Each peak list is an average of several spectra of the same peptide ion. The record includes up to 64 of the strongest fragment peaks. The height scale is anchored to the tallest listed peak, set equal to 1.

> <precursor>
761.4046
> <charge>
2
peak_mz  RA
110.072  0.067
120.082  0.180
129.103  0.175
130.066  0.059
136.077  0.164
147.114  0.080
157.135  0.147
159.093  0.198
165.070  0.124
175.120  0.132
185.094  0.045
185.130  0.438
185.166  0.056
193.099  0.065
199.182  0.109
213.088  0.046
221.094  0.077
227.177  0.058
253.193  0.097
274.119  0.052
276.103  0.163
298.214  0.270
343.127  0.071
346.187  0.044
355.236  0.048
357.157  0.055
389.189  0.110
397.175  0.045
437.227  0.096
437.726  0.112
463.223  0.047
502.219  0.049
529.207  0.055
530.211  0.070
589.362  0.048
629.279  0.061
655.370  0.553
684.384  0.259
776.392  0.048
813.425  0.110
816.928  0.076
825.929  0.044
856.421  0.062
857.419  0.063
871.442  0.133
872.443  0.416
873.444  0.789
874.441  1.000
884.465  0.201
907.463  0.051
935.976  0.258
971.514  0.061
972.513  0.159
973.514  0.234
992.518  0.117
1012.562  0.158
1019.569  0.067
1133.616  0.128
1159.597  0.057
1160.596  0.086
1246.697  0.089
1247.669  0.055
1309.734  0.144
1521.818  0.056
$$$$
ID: PDPSIKAEPIQNGR (0.99)
Elemental formula: C65H108N20O22 | Theoretical neutral mass: 1520.7947 Da | Explained intensity: 20% | Species: Escherichia coli | Residues whose order the peaks leave open: P1-D2, P3-S4, P9-Q11, N12-G13
Fragment ions: y(1) at 175.120 | a(2) at 185.094 | b(2) at 213.088 | y(3) at 346.187 | b(4) at 397.175 | y(12)^2 at 655.370 | y(6) at 684.384 | y(7) at 813.425 | y(8) at 884.465 | y(9) at 1012.562 | y(12) at 1309.734 | parent at 1521.818

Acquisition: The sample originates from Escherichia coli. Fragmentation was carried out by HCD.